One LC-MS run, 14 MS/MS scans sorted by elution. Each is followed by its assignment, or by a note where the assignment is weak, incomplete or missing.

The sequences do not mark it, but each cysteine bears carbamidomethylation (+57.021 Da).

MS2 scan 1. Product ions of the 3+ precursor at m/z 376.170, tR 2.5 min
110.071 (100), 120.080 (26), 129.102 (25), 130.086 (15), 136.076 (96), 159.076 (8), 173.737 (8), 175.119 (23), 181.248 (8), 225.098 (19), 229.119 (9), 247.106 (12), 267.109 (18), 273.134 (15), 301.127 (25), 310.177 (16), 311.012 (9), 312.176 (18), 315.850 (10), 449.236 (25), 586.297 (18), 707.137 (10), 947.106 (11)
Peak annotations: no assignments
Potential peptides: none found

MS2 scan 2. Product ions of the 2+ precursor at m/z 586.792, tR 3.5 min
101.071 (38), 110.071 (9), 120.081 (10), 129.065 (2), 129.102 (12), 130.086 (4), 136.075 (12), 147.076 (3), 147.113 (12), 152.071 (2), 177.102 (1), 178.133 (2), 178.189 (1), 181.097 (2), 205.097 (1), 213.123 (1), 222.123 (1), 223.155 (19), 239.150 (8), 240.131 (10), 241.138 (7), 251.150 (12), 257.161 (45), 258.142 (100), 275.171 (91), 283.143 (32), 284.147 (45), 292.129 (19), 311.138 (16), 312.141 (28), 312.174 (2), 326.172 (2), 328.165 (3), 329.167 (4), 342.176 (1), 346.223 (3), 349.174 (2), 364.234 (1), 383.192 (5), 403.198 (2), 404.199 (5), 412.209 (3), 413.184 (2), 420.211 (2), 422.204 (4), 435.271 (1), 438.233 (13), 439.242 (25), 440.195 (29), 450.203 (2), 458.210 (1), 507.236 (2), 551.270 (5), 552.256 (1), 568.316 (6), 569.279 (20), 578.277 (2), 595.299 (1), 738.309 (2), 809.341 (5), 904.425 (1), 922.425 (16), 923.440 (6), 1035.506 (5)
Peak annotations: 110.07: imm H; 129.10: y1-H2O; 130.09: y1-NH3; 147.11: y1; 223.16: a2; 251.15: b2; 346.22: b3-H2O; 349.17: y3; 364.23: b3; 420.21: y4; 435.27: b4; 507.24: y5; 578.28: y6; 595.30: b5; 738.31: y7; 809.34: y8; 904.43: y9-H2O; 922.43: y9; 1035.51: y10
Potential peptides:
  HILACASASDK	probable

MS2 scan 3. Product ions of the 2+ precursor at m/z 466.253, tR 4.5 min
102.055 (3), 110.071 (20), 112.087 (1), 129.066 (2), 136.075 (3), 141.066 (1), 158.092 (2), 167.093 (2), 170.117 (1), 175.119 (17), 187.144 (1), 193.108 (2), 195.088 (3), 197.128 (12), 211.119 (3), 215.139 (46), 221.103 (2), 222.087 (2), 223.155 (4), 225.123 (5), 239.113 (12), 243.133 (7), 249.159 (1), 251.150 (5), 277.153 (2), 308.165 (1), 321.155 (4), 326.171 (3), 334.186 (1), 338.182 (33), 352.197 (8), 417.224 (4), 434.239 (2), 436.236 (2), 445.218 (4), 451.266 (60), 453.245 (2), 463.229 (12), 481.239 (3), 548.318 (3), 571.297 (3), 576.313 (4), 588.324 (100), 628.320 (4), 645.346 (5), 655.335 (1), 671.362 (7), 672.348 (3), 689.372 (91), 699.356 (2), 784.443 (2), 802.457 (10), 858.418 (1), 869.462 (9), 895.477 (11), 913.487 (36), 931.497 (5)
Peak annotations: 102.06: a1; 110.07: imm H; 112.09: imm R-NH3; 136.08: imm Y; 158.09: y1-NH3; 175.12: y1; 211.12: internal TH-CO; 215.14: a2; 221.10: internal TH-H2O; 223.16: internal HI-CO; 225.12: b2-H2O; 239.11: internal TH; 243.13: b2; 249.16: internal IY-CO; 251.15: internal HI; 277.15: internal IY; 321.16: y2-NH3; 326.17: b3-H2O; 334.19: internal LTH-H2O; 338.18: y2; 352.20: internal LTH; 434.24: y3-NH3; 451.27: y3; 453.25: a4; 463.23: b4-H2O; 481.24: b4; 571.30: y4-NH3; 576.31: b5-H2O; 588.32: y4; 671.36: y5-H2O; 672.35: y5-NH3; 689.37: y5; 784.44: y6-H2O; 802.46: y6; 931.50: precursor
Potential peptides:
  ELTHIYR	secure

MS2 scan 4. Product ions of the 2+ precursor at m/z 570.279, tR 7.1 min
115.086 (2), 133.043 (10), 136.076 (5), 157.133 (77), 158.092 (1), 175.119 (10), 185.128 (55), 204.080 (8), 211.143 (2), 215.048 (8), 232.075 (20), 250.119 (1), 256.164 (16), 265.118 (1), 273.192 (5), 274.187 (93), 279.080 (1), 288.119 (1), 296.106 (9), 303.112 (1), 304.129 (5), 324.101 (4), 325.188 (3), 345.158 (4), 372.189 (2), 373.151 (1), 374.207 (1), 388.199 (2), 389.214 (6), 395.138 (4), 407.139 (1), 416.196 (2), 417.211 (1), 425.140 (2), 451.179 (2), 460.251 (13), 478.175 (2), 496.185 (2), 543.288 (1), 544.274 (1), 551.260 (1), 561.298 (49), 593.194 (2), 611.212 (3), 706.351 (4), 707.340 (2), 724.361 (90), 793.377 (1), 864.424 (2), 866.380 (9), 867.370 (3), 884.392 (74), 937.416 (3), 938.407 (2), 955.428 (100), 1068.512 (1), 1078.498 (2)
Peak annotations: 133.04: imm C(cam); 136.08: imm Y; 157.13: a2; 158.09: y1-NH3; 175.12: y1; 185.13: b2; 204.08: internal AC-CO; 232.08: internal AC; 256.16: b3; 265.12: internal YT; 274.19: y2; 288.12: internal TAD; 296.11: internal CY-CO; 324.10: internal CY; 345.16: internal LAC; 372.19: y3-NH3; 388.20: a4; 389.21: y3; 395.14: internal ACY; 416.20: b4; 451.18: internal YTAD; 460.25: y4; 496.19: internal ACYT; 543.29: y5-H2O; 544.27: y5-NH3; 561.30: y5; 706.35: y6-H2O; 707.34: y6-NH3; 724.36: y6; 867.37: y7-NH3; 884.39: y7; 937.42: y8-H2O; 938.41: y8-NH3; 955.43: y8; 1068.51: y9
Potential peptides:
  ALACYTADVR	secure

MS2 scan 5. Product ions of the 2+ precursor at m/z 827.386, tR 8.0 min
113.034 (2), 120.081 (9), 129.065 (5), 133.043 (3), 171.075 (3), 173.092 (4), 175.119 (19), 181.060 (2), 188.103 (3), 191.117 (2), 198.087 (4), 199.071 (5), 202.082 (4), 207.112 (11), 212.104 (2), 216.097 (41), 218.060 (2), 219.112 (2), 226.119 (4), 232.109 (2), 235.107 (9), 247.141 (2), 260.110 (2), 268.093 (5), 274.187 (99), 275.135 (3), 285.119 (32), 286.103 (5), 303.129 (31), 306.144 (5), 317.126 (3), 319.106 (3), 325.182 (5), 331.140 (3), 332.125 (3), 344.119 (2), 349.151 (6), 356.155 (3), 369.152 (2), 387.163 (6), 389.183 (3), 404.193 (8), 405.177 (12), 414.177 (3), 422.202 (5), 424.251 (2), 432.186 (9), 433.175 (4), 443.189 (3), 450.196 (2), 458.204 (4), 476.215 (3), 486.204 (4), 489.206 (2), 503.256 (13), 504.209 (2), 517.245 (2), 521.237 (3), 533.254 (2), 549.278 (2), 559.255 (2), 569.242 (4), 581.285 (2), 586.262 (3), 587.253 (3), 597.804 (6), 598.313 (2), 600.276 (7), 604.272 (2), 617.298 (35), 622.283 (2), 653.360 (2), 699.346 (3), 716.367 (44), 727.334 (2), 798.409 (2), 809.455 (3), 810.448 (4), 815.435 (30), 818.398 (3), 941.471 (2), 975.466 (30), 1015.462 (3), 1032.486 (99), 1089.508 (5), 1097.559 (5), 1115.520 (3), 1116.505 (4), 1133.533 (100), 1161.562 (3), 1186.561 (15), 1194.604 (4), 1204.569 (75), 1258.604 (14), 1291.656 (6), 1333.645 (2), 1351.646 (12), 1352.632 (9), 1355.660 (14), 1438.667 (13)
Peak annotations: no assignments
Potential peptides: not identified

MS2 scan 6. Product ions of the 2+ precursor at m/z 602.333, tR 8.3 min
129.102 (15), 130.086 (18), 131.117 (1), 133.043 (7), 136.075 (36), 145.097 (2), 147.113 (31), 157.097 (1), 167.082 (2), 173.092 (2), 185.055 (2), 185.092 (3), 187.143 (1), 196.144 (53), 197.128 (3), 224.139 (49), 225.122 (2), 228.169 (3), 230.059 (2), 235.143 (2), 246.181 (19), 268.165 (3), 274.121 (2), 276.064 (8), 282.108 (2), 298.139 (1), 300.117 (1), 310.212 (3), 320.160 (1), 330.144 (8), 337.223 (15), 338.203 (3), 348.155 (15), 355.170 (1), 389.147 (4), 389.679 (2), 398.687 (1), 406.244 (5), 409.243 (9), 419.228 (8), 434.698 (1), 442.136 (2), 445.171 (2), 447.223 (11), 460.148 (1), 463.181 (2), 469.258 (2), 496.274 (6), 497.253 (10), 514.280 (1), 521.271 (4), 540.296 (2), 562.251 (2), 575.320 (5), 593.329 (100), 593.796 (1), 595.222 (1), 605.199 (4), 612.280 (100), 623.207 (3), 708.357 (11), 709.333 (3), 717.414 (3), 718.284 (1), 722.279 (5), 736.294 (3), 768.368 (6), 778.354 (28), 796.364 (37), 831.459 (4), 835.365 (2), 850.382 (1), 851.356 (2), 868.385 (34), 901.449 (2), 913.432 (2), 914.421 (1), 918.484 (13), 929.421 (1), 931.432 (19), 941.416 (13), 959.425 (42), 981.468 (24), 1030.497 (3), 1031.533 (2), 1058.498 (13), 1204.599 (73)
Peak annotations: no assignments
Potential peptides: unidentified

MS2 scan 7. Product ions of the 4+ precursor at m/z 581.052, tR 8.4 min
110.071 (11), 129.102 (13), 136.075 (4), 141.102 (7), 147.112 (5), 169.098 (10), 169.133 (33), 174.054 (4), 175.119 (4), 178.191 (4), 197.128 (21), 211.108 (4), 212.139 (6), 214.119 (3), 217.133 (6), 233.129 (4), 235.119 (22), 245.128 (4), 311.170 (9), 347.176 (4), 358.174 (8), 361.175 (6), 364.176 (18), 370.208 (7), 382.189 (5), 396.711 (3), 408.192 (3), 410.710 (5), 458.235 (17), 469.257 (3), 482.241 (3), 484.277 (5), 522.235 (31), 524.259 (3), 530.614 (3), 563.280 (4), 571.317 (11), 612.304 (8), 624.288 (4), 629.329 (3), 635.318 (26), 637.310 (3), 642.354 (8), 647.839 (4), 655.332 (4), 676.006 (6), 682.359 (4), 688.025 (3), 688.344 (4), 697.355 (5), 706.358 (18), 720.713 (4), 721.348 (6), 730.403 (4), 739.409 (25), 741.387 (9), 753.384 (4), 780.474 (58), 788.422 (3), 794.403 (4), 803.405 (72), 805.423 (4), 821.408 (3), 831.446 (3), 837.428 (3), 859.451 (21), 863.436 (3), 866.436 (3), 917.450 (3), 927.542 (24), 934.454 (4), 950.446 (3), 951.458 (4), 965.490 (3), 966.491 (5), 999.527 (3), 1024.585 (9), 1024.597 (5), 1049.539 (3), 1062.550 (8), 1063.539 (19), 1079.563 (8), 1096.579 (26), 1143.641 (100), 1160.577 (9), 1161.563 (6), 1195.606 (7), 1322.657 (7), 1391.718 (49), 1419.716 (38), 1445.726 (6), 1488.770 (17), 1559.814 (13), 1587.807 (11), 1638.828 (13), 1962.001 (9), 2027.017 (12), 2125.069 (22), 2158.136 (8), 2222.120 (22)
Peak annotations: 110.07: imm H; 129.10: y1-H2O; 136.08: imm Y; 147.11: y1; 169.13: a2; 197.13: b2; 311.17: internal PVN; 358.17: internal PPY; 408.19: y3; 410.71: b7++; 458.24: y5-CH4SO; 522.24: y5; 571.32: y6-CH4SO; 635.32: y6; 642.35: y7-CH4SO; 676.01: y18+++; 706.36: y7; 721.35: internal PVNWSH; 739.41: y8-CH4SO; 741.39: y20+++; 803.41: y8; 831.45: y16-CH4SO++; 863.44: y16++; 999.53: y10-CH4SO; 1063.54: y10; 1096.58: y11-CH4SO; 1160.58: y11; 1638.83: y15; 1962.00: y18-CH4SO; 2125.07: y19; 2222.12: y20
Potential peptides:
  VPVNWSHVNKPPYPALGGNM(+15.99)K	secure

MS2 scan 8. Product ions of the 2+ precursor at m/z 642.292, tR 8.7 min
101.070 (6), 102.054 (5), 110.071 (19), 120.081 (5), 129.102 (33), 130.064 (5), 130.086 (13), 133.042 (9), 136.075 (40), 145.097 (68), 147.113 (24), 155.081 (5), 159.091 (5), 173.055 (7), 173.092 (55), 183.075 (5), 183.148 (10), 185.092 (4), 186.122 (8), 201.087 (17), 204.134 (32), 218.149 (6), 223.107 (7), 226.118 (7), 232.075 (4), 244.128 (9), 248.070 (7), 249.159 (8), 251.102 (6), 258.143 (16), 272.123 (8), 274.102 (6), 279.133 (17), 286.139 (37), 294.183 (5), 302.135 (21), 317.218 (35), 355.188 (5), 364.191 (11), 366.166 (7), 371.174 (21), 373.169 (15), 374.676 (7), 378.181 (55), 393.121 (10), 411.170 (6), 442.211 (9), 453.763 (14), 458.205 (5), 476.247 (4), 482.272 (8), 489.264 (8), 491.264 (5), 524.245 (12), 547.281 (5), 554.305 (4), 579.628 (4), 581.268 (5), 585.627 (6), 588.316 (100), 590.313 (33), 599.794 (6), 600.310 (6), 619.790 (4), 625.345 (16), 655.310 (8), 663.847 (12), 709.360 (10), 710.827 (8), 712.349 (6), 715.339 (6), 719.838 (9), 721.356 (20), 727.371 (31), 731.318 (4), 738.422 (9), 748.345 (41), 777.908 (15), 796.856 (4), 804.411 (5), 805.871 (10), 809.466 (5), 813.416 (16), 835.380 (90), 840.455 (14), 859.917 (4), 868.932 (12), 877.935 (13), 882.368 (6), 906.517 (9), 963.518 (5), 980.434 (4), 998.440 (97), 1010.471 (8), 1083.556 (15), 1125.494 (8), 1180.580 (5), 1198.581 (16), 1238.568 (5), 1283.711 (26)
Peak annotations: 129.10: y1-H2O; 130.09: y1-NH3; 133.04: imm C(cam); 136.08: imm Y; 147.11: y1; 173.06: b2; 218.15: y2; 258.14: a3; 286.14: b3; 366.17: y6-NH3++; 371.17: internal CPI; 374.68: y6++; 378.18: y3; 442.21: internal PICA; 458.21: internal SCPI; 491.26: y4; 588.32: y5; 731.32: y6-NH3; 748.35: y6; 835.38: y7; 980.43: y8-H2O; 998.44: y8
Potential peptides:
  DGIYSCPICAK	secure

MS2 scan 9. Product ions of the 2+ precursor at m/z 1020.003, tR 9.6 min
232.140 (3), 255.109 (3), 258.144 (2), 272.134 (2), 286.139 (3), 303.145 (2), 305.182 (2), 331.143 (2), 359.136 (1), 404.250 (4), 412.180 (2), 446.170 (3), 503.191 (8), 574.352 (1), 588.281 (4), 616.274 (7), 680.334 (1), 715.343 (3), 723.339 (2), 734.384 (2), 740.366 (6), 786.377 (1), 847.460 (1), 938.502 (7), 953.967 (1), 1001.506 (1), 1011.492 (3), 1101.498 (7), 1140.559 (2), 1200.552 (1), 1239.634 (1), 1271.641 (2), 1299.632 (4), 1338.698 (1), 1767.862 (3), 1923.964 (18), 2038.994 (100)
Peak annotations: 232.14: y2; 255.11: b2-NH3; 272.13: b2; 723.34: y8-NH3; 740.37: y8; 938.50: y10; 953.97: y20-NH3++; 1011.49: precursor-NH3++; 1101.50: b11; 1140.56: y12; 1239.63: y13; 1271.64: a13; 1299.63: b13; 1338.70: y14; 1767.86: y19; 1923.96: y20; 2038.99: precursor
Potential peptides:
  DRPGGSMVVSDVVPGGPAEGR	probable

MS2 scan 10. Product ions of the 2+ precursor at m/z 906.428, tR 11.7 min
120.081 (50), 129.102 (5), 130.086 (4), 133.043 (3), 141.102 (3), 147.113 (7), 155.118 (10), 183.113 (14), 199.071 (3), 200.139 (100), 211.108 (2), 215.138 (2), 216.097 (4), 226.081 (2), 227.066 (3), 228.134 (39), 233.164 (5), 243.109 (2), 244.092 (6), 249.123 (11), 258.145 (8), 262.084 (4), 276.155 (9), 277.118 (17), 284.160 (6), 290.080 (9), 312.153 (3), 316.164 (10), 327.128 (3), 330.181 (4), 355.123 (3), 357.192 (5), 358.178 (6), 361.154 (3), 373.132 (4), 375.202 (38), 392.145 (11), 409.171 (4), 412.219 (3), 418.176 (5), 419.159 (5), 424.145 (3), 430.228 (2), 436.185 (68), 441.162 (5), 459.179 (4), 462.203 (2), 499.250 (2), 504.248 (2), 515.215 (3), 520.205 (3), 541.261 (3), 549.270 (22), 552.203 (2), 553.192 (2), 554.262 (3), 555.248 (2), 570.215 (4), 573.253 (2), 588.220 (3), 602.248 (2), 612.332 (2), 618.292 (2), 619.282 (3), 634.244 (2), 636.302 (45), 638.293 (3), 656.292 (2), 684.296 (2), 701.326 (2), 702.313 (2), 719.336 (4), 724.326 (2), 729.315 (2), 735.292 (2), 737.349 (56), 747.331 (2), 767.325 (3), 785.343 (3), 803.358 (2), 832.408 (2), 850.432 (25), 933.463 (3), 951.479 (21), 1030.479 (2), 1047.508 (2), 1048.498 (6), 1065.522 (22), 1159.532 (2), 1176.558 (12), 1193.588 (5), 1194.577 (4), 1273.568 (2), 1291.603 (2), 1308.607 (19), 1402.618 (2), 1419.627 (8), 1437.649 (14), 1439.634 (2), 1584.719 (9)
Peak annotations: 120.08: imm F; 129.10: y1-H2O; 130.09: y1-NH3; 133.04: imm C(cam); 147.11: y1; 200.14: a2; 211.11: b2-NH3; 215.14: internal TL; 216.10: internal NT; 228.13: b2; 243.11: internal QN; 244.09: internal DQ; 249.12: internal FE-CO; 258.15: y2-H2O; 262.08: internal CE-CO; 276.16: y2; 277.12: internal FE; 290.08: internal CE; 357.19: b3-H2O; 358.18: b3-NH3; 361.15: internal SIC; 375.20: b3; 392.15: internal FED; 418.18: y3-H2O; 419.16: y3-NH3; 430.23: internal NTLT; 436.19: y3; 462.20: internal TSIC; 504.25: b4; 520.21: internal FEDQ; 549.27: y4; 602.25: b5-NH3; 618.29: y5-H2O; 636.30: y5; 719.34: y12++; 729.32: b6-H2O; 737.35: y6; 747.33: b6; 850.43: y7; 933.46: y8-H2O; 951.48: y8; 1047.51: y9-H2O; 1048.50: y9-NH3; 1065.52: y9; 1159.53: b10-NH3; 1176.56: b10; 1193.59: y10; 1308.61: y11; 1437.65: y12; 1584.72: y13
Potential peptides:
  NLFEDQNTLTSICEK	secure

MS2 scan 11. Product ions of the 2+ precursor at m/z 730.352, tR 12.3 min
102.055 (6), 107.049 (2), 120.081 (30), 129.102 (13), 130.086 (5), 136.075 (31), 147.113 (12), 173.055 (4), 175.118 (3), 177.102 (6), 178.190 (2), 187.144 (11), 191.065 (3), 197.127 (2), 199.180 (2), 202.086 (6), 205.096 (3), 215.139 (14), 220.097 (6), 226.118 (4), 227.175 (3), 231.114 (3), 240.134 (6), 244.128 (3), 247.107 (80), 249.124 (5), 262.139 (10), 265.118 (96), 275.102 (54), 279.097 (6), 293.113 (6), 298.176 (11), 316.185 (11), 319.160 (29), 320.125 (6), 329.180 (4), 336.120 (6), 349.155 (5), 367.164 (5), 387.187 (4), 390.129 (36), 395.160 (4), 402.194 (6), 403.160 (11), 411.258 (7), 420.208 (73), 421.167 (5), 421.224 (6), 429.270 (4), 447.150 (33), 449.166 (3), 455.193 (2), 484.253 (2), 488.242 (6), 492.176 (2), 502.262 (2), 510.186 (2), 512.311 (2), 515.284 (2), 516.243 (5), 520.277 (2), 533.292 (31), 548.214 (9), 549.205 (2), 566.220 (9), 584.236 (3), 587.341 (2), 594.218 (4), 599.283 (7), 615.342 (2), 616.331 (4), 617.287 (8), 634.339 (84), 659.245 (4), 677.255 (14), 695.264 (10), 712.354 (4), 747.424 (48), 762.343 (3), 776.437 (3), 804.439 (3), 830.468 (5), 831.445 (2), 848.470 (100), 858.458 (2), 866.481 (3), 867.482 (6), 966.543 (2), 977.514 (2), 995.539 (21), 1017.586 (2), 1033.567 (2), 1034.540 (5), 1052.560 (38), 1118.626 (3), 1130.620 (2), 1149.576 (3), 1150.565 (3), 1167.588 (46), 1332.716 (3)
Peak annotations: 102.06: a1; 120.08: imm F; 129.10: y1-H2O; 130.09: y1-NH3; 136.08: imm Y; 147.11: y1; 173.06: internal DG; 177.10: internal GF-CO; 187.14: internal TI-CO; 197.13: internal TI-H2O; 205.10: internal GF; 215.14: internal TI; 231.11: internal FT-H2O; 244.13: y2-H2O; 249.12: internal FT; 262.14: y2; 265.12: a2; 275.10: b2-H2O; 279.10: internal YD; 293.11: b2; 298.18: internal TIT-H2O; 316.19: internal TIT; 319.16: y3; 320.13: internal DGF; 336.12: internal YDG; 387.19: internal ITGD; 390.13: b3-H2O; 402.19: y4-H2O; 420.21: y4; 421.17: internal DGFT; 429.27: internal TITI; 447.15: b4-H2O; 515.28: y5-H2O; 533.29: y5; 594.22: b5-H2O; 616.33: y6-H2O; 634.34: y6; 695.26: b6-H2O; 747.42: y7; 830.47: y8-H2O; 831.45: y8-NH3; 848.47: y8; 995.54: y9; 1052.56: y10; 1149.58: y11-H2O; 1150.57: y11-NH3; 1167.59: y11
Potential peptides:
  EYDGFTITITGDK	secure

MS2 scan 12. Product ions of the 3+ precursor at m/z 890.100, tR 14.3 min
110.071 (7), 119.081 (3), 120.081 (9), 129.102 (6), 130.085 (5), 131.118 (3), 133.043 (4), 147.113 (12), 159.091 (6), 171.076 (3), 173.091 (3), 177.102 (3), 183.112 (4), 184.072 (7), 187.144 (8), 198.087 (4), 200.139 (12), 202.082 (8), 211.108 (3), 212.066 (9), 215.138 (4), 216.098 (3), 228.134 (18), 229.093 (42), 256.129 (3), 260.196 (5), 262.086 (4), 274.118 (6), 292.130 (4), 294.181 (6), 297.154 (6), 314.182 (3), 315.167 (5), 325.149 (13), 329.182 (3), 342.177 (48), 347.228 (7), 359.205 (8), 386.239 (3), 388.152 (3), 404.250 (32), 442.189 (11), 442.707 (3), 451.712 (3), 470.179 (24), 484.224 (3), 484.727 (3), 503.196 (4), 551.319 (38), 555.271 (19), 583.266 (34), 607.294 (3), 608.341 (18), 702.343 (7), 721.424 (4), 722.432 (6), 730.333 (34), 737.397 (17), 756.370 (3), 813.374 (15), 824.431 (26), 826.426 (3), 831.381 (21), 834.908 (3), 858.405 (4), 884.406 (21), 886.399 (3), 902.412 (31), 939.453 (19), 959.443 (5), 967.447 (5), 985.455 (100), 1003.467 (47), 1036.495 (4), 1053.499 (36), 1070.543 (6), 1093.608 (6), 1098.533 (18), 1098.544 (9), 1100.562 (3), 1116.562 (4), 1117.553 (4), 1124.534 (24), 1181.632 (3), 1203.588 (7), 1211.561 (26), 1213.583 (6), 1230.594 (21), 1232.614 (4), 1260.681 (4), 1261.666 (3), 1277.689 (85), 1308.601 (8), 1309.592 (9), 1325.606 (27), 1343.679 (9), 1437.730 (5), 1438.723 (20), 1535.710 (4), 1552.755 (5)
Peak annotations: 110.07: imm H; 120.08: imm F; 129.10: y1-H2O; 130.09: y1-NH3; 133.04: imm C(cam); 147.11: y1; 159.09: imm W; 173.09: internal TA; 184.07: internal NS-H2O; 187.14: internal TI-CO; 200.14: internal IN-CO; 202.08: internal NS; 215.14: internal TI; 228.13: internal IN; 260.20: y2; 262.09: b2; 274.12: internal SW; 292.13: internal FGS; 297.15: internal LNS-H2O; 315.17: internal LNS; 329.18: internal TIN; 342.18: internal NLN; 347.23: y3; 386.24: y4-H2O; 404.25: y4; 442.19: a4; 442.71: b8-H2O++; 451.71: b8++; 470.18: b4; 551.32: y5; 555.27: a5; 583.27: b5; 607.29: b11-NH3++; 702.34: a6; 730.33: b6; 737.40: y6; 813.37: b7-H2O; 824.43: y7; 831.38: b7; 884.41: b8-H2O; 902.41: b8; 939.45: y8; 985.46: b9-H2O; 1003.47: b9; 1053.50: y9; 1098.54: b10-H2O; 1124.53: y10; 1211.56: y11; 1230.59: b11; 1325.61: y12; 1343.68: b12; 1535.71: y14-NH3
Potential peptides:
  TCAHLFTATINLNSANDSWFGSLK	secure

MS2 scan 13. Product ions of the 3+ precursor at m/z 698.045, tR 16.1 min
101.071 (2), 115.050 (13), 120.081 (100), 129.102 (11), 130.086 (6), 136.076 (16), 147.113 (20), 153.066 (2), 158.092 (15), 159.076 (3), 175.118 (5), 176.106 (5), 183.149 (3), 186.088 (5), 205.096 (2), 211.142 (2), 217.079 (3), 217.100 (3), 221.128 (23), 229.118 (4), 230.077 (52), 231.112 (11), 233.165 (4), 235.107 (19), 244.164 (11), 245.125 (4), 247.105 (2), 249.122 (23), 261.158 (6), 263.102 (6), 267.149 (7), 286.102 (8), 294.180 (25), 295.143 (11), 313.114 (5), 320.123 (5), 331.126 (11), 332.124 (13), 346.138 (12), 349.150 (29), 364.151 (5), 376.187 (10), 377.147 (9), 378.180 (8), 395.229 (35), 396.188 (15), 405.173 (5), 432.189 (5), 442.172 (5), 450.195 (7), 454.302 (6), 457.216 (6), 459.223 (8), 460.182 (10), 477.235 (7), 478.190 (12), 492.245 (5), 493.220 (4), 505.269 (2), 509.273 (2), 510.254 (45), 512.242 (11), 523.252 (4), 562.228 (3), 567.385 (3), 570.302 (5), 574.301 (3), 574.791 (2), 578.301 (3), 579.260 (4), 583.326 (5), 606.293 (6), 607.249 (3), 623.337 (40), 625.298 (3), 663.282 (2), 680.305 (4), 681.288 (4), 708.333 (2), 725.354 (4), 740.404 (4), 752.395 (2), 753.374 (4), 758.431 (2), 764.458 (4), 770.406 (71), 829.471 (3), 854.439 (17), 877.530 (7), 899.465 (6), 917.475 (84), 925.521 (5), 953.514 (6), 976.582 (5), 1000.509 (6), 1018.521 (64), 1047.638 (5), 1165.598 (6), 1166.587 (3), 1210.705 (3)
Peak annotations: 101.07: imm Q; 120.08: imm F; 129.10: y1-H2O; 130.09: y1-NH3; 136.08: imm Y; 147.11: y1; 244.16: y2; 454.30: y4; 457.22: b4; 567.39: y5; 570.30: b5; 740.40: b7; 829.47: y7; 854.44: b8; 925.52: a9; 953.51: b9
Potential peptides:
  RGQDLLGNVYFFDIPLPK	secure

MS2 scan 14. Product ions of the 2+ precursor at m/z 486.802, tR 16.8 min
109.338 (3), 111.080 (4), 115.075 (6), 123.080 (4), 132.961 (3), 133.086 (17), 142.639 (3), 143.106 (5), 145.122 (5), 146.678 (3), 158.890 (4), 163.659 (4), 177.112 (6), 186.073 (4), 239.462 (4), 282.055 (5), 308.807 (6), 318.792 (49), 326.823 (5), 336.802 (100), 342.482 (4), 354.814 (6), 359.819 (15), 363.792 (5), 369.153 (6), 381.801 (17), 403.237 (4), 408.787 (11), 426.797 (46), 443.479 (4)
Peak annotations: no assignments
Potential peptides: not identified

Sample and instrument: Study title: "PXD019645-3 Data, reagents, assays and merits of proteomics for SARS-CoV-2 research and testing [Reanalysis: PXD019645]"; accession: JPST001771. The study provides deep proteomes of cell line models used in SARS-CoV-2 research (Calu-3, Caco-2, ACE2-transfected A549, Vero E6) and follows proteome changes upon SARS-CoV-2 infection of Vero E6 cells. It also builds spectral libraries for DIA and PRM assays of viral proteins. Sample details: material: cells. The protein sample was treated with trypsin for digestion. Instrument for these spectra: Orbitrap Fusion Lumos.